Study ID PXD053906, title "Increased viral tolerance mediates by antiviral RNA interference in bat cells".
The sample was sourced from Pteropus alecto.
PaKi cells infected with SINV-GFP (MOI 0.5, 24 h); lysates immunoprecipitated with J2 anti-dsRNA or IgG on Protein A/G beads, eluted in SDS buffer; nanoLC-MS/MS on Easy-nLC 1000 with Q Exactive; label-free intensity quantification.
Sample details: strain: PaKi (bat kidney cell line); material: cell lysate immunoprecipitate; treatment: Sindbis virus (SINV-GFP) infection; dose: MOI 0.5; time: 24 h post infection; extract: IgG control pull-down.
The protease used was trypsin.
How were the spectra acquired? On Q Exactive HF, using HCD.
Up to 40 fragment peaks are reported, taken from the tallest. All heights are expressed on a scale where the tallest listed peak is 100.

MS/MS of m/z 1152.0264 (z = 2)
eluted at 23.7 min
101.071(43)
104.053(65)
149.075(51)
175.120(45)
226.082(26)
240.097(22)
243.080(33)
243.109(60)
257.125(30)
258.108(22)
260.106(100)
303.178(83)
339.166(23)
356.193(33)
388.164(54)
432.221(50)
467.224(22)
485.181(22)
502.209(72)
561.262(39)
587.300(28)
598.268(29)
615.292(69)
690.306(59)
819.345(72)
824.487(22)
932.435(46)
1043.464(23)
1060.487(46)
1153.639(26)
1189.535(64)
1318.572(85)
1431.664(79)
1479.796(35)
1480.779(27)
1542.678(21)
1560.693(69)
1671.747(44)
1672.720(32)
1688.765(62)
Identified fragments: immonium Q (101.071); immonium M (104.053); y1 (175.120); int(QE-H2O) (240.097); b2-NH3 (243.080); int(QN) (243.109); int(QQ) (257.125); int(QE) (258.108); b2 (260.106); y3 (303.178); int(QNI) (356.193); b3 (388.164); y4 (432.221); b4-NH3 (485.181); b4 (502.209); y5 (561.262); a5 (587.300); b5-NH3 (598.268); b5 (615.292); y6 (690.306); y7 (819.345); y8 (932.435); y9-NH3 (1043.464); y9 (1060.487); y10 (1189.535); y11 (1318.572); y12 (1431.664); y13-H2O (1542.678); y13 (1560.693); y14-NH3 (1671.747); y14 (1688.765)
Putative peptide: MQQNIQELEEQLEEEEGAR, confident
Formula: C93H151N27O39S; Protein: Myosin-9 (PAL_GLEAN10015410, L5KG11); Location: 962-980; Organism: Pteropus alecto